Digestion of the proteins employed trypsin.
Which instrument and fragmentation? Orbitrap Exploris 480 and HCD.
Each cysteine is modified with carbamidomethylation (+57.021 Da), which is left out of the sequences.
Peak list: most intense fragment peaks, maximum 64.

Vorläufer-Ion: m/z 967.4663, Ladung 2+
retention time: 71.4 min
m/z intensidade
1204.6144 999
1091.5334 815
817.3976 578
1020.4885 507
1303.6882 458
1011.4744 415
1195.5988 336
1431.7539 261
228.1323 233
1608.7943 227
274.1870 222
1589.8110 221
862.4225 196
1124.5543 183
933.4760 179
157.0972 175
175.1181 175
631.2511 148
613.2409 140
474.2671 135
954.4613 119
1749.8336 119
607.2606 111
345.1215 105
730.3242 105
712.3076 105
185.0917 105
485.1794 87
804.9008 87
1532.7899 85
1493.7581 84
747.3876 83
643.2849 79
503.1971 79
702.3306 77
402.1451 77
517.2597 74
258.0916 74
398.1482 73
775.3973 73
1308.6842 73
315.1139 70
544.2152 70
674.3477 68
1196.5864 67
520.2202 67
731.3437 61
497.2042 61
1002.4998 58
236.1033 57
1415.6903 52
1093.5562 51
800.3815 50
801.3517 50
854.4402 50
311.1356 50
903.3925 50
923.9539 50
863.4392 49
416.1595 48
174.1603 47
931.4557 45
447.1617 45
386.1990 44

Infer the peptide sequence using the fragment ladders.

From precursor m/z 967.4663 and charge 2+, the neutral mass comes to 1932.918 Da.

y ladder from the C-terminus, baseline water + proton = 19.018:
y1 175.1181: +156.1003 = R
y2 274.1870: +99.0689 = V
y4 474.2671: +200.0801 = possibly A + E
y6 674.3477: +200.0806 = possibly A + E
y7 775.3973: +101.0496 = T
y8 862.4225: +87.0252 = S
y9 933.4760: +71.0535 = A
y10 1020.4885: +87.0125 = S
y11 1091.5334: +71.0449 = A
y12 1204.6144: +113.0810 = L/I
y13 1303.6882: +99.0738 = V
y14 1431.7539: +128.0657 = Q
y15 1532.7899: +101.0360 = T
y16 1589.8110: +57.0211 = G
y17 1749.8336: +160.0226 = C(+57.02)
The last y ion falls 184.09 short of MH+, which corresponds to possibly P + S

b ions: N-terminus first, starting mass one proton (1.007):
b2 185.0917: +184.0844 = possibly P + S
b3 345.1215: +160.0298 = C(+57.02)
b4 402.1451: +57.0236 = G
b5 503.1971: +101.0520 = T
b6 631.2511: +128.0540 = Q
b7 730.3242: +99.0731 = V

Putting the steps together: <gap 184.0844>CGTQVLASAST<gap 200.0806><gap 200.0801>VR. This is not a full sequence. Leu and Ile weigh the same, so both are written L.

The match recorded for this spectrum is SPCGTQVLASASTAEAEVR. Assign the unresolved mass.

- SP: calculated 184.085, observed 184.0844
- AE: calculated 200.080, observed 200.0806
- AE: calculated 200.080, observed 200.0801
The peptide's calculated mass is 1932.921 Da.

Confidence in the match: firm
Annotation: 157.0972 is a2, 175.1181 is y1, 185.0917 is b2, 228.1323 is int(QV), 258.0916 is int(PC), 274.1870 is y2, 315.1139 is int(PCG), 345.1215 is b3, 386.1990 is y3-NH3, 402.1451 is b4, 416.1595 is int(PCGT), 474.2671 is y4, 485.1794 is b5-H2O, 503.1971 is b5, 544.2152 is int(PCGTQ), 613.2409 is b6-H2O, 631.2511 is b6, 643.2849 is int(PCGTQV), 674.3477 is y6, 712.3076 is b7-H2O, 730.3242 is b7, 775.3973 is y7, 862.4225 is y8, 923.9539 is y18++, 933.4760 is y9, 1002.4998 is y10-H2O, 1020.4885 is y10, 1091.5334 is y11, 1204.6144 is y12, 1303.6882 is y13, 1431.7539 is y14, 1532.7899 is y15, 1589.8110 is y16, 1749.8336 is y17